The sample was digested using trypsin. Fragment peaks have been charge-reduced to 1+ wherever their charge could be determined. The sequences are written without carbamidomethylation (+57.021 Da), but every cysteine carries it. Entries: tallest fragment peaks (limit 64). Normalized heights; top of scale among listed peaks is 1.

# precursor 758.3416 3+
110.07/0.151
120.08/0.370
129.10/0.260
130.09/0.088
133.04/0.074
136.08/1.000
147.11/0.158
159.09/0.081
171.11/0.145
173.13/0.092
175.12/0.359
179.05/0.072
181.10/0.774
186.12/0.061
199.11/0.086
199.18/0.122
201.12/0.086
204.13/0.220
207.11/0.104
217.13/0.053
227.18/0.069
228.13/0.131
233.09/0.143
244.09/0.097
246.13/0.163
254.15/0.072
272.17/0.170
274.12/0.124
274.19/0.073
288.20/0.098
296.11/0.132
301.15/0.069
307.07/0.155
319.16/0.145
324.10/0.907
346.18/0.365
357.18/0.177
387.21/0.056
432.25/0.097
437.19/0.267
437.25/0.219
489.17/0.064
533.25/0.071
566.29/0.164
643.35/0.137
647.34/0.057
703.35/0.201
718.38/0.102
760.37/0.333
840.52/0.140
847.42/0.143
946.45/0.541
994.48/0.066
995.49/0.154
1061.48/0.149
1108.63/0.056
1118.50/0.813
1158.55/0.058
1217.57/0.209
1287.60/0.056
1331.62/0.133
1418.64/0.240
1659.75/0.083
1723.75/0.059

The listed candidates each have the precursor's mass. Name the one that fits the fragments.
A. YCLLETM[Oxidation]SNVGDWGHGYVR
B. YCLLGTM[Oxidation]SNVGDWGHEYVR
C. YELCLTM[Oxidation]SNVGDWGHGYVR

Answer: B (YCLLGTM[Oxidation]SNVGDWGHEYVR).

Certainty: high, 99%
Assigned peaks: {"immonium H": 110.07, "immonium C(cam)": 133.04, "immonium Y": 136.08, "immonium W": 159.09, "internal LG": 171.11, "y1": 175.12, "internal LL-CO": 199.18, "internal LL": 227.18, "internal CL-CO": 246.13, "internal CL": 274.12, "y2": 274.19, "a2": 296.11, "internal SNV": 301.15, "b2": 324.10, "internal CLL": 387.21, "b3": 437.19, "y3": 437.25, "y4": 566.29, "y5": 703.35, "y6": 760.37, "y7": 946.45, "y8": 1061.48, "y9": 1118.50, "y10": 1217.57, "y11": 1331.62, "y12": 1418.64, "y15-CH4SO": 1659.75, "y15": 1723.75}